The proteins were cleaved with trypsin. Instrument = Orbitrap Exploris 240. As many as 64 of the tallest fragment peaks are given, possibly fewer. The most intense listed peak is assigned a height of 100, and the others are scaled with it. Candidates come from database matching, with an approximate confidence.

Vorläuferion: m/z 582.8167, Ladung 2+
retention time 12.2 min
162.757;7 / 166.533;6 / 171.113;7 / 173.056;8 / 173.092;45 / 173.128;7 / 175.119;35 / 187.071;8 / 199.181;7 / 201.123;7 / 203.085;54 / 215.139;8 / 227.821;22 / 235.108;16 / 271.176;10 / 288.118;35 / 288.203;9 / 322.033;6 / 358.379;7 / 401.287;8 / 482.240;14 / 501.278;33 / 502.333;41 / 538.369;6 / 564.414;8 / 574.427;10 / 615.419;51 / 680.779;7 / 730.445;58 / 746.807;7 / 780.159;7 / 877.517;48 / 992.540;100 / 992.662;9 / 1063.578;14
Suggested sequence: TADFDLTLLR, probability 99%
Mods: none; Precursor error: +0.2 ppm; Share of listed intensity explained: 65%; Cleavages seen: 9 of 9; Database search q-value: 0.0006; Measured neutral mass: 1163.619 Da
Ion assignments: 173.092 = b2; 175.119 = y1; 187.071 = internal-AD; 215.139 = internal-LT; 271.176 = y2-17; 288.118 = b3; 288.203 = y2; 401.287 = y3; 502.333 = y4; 615.419 = y5; 730.445 = y6; 877.517 = y7; 992.540 = y8; 1063.578 = y9